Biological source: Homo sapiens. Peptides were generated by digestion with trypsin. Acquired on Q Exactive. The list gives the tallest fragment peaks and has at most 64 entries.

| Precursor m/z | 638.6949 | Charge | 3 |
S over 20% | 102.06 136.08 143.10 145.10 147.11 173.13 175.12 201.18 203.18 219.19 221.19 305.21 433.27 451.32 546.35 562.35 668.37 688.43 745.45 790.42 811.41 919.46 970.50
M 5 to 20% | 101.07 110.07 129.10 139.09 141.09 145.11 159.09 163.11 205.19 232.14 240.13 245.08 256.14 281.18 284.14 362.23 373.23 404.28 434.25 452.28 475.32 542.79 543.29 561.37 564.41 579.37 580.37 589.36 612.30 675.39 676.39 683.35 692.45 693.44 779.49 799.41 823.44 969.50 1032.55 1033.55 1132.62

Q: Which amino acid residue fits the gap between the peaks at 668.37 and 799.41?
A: Here the gap is 131.04, a match for methionine (M) with its residue mass of 131.04.

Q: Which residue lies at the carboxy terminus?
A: K, lysine.

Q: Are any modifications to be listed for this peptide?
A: Yes, namely an iTRAQ 8-plex tag on the N-terminus, carbamidomethylation on C13 and an iTRAQ 8-plex tag on K14.

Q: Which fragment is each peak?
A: b1 362.23, y1 451.32, b2 475.32, a4 561.37, b4 589.36, y3 668.37, y11-NH3^2+ 683.35, b5 688.43, b6 745.45, y4 799.41, y6 969.50

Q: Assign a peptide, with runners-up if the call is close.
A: (+304.21)-GLGGVGLSAVMGC(+57.02)K(+304.21)
Confidence: 99%

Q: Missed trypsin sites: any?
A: No.

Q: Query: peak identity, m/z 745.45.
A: The m/z 745.45 peak is b6, meaning the first 6 residues (GLGGVG), charge 1+.

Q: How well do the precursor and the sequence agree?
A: m/z (calc) = 638.6969; error = -3.1 ppm.